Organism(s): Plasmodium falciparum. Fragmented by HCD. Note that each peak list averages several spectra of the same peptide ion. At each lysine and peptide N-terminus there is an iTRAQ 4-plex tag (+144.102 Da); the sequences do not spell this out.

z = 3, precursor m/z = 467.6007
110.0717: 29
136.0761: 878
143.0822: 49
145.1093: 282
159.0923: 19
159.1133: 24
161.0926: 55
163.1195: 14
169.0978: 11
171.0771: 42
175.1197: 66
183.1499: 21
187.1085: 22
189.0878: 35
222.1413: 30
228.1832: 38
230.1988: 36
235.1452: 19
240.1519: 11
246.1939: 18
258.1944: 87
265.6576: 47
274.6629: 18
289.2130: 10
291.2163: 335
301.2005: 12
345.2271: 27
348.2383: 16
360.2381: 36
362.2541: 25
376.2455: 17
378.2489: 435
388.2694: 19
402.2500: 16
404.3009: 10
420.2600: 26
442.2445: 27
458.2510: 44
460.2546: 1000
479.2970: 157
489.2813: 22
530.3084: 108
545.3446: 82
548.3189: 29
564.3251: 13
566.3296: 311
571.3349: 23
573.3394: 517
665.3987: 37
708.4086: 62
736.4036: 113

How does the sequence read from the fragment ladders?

With a charge of 3+, the precursor at m/z 467.6007 amounts to 1399.780 Da as a neutral molecule.

y series from the C-terminal end, starting value H2O + H+ (19.018):
y1 291.2163: +272.1985 = K(+144.10)
y2 378.2489: +87.0326 = S
y3 479.2970: +101.0481 = T
y4 566.3296: +87.0326 = S
y5 665.3987: +99.0691 = V
End of the y ladder to MH+: 735.39 = an open gap

b ladder as read from the N-terminus, with a proton (1.007) as the base:
b1 258.1944: +257.1871 = L/I with the terminal +144.10
b2 345.2271: +87.0327 = S
b3 460.2546: +115.0275 = D
b4 573.3394: +113.0848 = L/I
b5 736.4036: +163.0642 = Y

Answer: the peptide is ISDLYVSTSK, with calculated mass 1399.780 Da. Note that the steps do not separate L from I.

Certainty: very strong, 99%
Peak assignments: y1 = 291.2163, y2 = 378.2489, y3 = 479.2970, y3^2 = 240.1519, y4 = 566.3296, y5 = 665.3987, b1 = 258.1944, b2 = 345.2271, b3 = 460.2546, b4 = 573.3394, b5 = 736.4036, y2-H2O = 360.2381, y4-H2O = 548.3189, y4-H2O^2 = 274.6629, b3-H2O = 442.2445, a1 = 230.1988, a4 = 545.3446, a5 = 708.4086, internal VS-CO = 159.1133, internal ST-CO = 161.0926, internal VS-H2O = 169.0978, internal ST-H2O = 171.0771, internal VS = 187.1085, internal ST = 189.0878, immonium Y = 136.0761, whole tag = 145.1093